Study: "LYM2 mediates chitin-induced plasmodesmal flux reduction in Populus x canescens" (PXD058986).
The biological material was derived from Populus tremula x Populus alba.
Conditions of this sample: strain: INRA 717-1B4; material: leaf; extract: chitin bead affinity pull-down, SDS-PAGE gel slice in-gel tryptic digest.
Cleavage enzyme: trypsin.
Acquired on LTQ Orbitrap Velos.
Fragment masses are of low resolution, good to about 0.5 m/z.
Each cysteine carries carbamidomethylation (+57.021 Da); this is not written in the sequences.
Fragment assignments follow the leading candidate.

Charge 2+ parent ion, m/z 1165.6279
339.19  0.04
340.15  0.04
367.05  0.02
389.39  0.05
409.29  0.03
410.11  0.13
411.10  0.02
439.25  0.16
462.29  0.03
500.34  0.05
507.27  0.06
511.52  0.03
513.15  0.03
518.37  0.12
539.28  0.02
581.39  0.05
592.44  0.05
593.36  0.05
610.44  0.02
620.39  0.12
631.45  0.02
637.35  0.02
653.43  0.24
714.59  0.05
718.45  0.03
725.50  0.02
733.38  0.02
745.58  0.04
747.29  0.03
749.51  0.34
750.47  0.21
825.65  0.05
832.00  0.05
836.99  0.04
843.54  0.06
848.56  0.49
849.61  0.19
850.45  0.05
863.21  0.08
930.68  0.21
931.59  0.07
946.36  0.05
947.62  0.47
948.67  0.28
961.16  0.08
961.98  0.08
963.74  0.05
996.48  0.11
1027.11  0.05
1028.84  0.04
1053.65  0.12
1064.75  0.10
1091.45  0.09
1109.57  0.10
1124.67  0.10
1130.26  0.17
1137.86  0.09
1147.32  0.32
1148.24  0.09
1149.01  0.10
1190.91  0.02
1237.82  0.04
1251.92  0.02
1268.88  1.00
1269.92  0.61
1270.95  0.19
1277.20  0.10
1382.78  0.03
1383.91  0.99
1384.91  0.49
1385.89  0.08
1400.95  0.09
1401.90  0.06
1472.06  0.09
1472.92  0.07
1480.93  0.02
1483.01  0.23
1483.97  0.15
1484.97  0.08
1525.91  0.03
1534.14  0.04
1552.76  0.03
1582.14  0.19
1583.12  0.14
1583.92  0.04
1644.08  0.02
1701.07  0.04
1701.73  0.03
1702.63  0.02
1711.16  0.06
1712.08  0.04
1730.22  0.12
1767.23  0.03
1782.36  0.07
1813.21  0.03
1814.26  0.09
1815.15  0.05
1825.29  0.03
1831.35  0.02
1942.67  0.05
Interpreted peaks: 339.19 = b3, 389.39 = y3, 500.34 = y4-H2O, 507.27 = b5, 518.37 = y4, 592.44 = a6, 620.39 = b6, 631.45 = y5, 749.51 = b7, 848.56 = b8, 849.61 = b8 M+1, 930.68 = y8, 931.59 = y8 M+1, 947.62 = b9, 948.67 = b9 M+1, 961.16 = y17^2+, 1053.65 = y19^2+, 1268.88 = y11, 1269.92 = y11 M+1, 1382.78 = b13-H2O, 1383.91 = y12, 1384.91 = y12 M+1, 1400.95 = b13, 1401.90 = b13 M+1, 1483.01 = y13, 1483.97 = y13 M+1, 1582.14 = y14, 1583.12 = y14 M+1, 1711.16 = y15, 1712.08 = y15 M+1, 1813.21 = b17
Possible identities: {"(pyro)-QLNAPLEVVDPQIADIIELEK": 0.99}
Modifications: cyclisation to pyroglutamate on the N-terminus; Elemental formula: C105H172N24O35; Calculated mass: 2329.2417 Da; Bond coverage: 13 of 20; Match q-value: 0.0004; Precursor neutral mass: 2329.241 Da